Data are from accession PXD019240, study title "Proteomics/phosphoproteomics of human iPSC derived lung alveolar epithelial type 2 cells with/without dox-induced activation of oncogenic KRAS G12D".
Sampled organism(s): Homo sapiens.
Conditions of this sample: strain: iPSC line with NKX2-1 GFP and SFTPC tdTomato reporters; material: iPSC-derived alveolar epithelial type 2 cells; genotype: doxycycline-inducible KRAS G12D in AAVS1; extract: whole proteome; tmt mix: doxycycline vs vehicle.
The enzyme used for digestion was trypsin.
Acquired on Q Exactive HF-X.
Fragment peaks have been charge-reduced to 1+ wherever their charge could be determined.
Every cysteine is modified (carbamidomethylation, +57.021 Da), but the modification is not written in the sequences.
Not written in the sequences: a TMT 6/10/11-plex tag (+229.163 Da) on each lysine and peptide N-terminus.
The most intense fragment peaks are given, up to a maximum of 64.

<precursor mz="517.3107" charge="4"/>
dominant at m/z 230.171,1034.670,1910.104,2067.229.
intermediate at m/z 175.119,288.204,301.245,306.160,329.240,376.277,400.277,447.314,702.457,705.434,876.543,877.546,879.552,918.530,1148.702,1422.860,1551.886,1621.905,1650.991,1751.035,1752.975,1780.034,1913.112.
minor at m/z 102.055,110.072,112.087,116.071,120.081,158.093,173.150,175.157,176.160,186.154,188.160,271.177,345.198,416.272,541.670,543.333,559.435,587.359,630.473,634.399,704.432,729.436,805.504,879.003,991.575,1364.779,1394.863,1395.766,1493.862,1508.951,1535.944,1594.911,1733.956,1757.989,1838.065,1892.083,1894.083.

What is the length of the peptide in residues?
Residue count: 11.

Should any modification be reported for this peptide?
None to report.

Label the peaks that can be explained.
102.06  immonium E
112.09  immonium R-NH3
120.08  immonium F
158.09  y1-NH3
175.12  y1
230.17  tag ion
271.18  y2-NH3
288.20  y2
559.44  a1
702.46  b2
918.53  b4
1148.70  y7
1364.78  y9
1394.86  a6
1422.86  b6
1535.94  b7

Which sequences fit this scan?
* KDTDFKLNELR [secure, 99%]

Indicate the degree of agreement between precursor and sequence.
Theoretical m/z 517.3108; mass error -0.2 ppm.

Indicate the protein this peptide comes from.
Serotransferrin (TF, Q29443, Bos taurus), residues 121 to 131.

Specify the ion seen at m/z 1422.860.
The annotation at m/z 1422.860 is b6, which stands for the first 6 residues (KDTDFK), charge 1+.